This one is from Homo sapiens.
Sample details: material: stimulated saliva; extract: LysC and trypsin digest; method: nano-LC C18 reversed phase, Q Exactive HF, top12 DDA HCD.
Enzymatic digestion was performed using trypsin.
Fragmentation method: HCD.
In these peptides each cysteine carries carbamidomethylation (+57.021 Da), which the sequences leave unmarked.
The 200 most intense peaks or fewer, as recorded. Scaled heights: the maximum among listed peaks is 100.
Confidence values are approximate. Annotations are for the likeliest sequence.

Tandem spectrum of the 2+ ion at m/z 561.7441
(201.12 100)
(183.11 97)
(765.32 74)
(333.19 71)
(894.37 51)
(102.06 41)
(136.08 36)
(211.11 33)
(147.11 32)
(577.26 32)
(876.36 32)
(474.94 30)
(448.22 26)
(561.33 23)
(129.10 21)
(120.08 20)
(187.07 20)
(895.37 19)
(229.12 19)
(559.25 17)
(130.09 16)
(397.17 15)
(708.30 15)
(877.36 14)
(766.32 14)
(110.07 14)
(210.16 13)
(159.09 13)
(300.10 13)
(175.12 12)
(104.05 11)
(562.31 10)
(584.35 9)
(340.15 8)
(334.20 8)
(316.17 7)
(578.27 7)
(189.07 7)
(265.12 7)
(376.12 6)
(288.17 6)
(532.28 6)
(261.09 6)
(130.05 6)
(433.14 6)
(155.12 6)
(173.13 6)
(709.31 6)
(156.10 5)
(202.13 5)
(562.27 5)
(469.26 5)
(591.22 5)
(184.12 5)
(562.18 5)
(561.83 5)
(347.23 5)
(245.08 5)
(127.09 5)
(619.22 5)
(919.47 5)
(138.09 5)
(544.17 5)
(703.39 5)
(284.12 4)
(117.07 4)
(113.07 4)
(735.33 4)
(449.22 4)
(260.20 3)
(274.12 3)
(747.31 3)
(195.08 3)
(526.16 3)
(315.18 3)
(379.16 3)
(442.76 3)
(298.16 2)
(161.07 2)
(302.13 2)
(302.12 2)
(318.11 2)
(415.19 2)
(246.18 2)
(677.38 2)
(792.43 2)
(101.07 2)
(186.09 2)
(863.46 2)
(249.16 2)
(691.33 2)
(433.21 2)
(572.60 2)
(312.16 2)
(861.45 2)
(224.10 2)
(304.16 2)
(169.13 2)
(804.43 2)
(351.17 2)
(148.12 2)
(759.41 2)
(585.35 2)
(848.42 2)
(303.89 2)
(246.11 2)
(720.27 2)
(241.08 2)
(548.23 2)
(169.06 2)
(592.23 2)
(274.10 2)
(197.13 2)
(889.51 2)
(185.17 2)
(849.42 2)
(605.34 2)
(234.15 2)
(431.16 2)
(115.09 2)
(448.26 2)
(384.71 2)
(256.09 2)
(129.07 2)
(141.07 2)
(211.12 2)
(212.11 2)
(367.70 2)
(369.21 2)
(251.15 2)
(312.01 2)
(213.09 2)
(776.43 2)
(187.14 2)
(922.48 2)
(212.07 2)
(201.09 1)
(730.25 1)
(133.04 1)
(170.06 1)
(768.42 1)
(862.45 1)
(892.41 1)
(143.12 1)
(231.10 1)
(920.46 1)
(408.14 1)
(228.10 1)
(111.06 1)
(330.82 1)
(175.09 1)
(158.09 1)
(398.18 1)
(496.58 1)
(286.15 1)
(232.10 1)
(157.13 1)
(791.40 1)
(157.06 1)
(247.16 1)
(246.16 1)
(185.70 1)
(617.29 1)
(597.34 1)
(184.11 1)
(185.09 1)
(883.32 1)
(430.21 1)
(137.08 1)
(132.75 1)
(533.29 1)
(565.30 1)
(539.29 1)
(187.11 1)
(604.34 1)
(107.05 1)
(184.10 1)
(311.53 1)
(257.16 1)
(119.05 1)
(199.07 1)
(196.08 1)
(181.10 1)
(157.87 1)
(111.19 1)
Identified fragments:
* 201.12 = a2
* 765.32 = y6
* 333.19 = y2
* 894.37 = y7
* 102.06 = a1
* 211.11 = b2-H2O
* 147.11 = y1
* 577.26 = y4
* 876.36 = y7-H2O
* 448.22 = y3
* 129.10 = y1-H2O
* 187.07 = int EG
* 895.37 = y7+i
* 229.12 = b2
* 559.25 = y4-H2O
* 130.09 = y1-NH3
* 397.17 = b4-H2O
* 708.30 = y5
* 877.36 = y7-H2O+i
* 766.32 = y6+i
* 159.09 = immonium W
* 300.10 = int EGM-H2O
* 104.05 = immonium M
* 340.15 = b3-H2O
* 334.20 = y2+i
* 316.17 = y2-NH3
* 578.27 = y4+i
* 189.07 = int GM
* 376.12 = int MED
* 261.09 = int ME
* 433.14 = int GMED
* 709.31 = y5+i
* 202.13 = a2+i
* 245.08 = int ED
* 449.22 = y3+i
* 274.12 = int DW-CO
* 747.31 = y6-H2O
* 315.18 = y2-H2O
* 161.07 = int GM-CO
* 302.12 = int DW
* 318.11 = int EGM
* 148.12 = y1+i
* 169.06 = int EG-H2O
* 431.16 = int EDW
* 212.11 = b2-H2O+i
* 398.18 = b4-H2O+i
* 430.21 = y3-H2O
Proposed peptide: Q[Deamidated]VEGMEDWK [firm]
Modified residues: deamidation on Q1 | Chemical formula: C48H71N11O18S | Calculated monoisotopic mass: 1121.4699 Da | Precursor error: +3.3 ppm | Matched intensity: 59% | Bond coverage: 7 of 8 | Protein match: Zinc-alpha-2-glycoprotein (AZGP1, P25311) | Position in protein: 76-84 | Organism: Homo sapiens | Observed mass: 1121.474 Da | Order not shown by the fragments: Q1-V2